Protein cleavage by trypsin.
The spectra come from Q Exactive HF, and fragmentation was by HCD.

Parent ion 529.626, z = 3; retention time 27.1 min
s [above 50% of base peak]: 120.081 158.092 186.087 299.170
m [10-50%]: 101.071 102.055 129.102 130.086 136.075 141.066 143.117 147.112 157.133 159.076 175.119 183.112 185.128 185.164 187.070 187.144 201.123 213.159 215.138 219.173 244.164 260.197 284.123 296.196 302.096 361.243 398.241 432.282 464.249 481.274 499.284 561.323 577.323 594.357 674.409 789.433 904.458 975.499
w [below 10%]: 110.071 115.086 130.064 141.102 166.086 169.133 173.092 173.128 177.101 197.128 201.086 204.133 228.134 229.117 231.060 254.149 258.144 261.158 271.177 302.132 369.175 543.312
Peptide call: [Carbamidomethyl]-GAIVTLADDIEATLK
Conf.: 75%
Observed mass: 1585.856 Da
Peaks accounted for: 102.055 is Imm-E, 129.102 is y1-H2O, 130.086 is y1-NH3, 147.112 is y1, 157.133 is int(AI-CO), 158.092 is a2, 159.076 is int(AD-CO), 173.092 is int(AT), 173.128 is int(VT-CO), 183.112 is int(VT-H2O), 185.128 is int(AI), 185.164 is int(IV-CO), 186.087 is b2, 187.070 is int(AD), 187.144 is int(TL-CO), 197.128 is int(TL-H2O), 201.086 is int(EA), 201.123 is int(VT), 213.159 is int(IV), 215.138 is int(TL), 229.117 is int(DI), 231.060 is int(DD), 260.197 is y2, 271.177 is a3, 284.123 is int(EAT-H2O), 299.170 is b3, 302.096 is int(ADD), 302.132 is int(EAT), 361.243 is y3, 398.241 is b4, 432.282 is y4, 481.274 is b5-H2O, 499.284 is b5, 543.312 is y5-H2O, 561.323 is y5, 594.357 is b6-H2O, 674.409 is y6, 789.433 is y7, 904.458 is y8, 975.499 is y9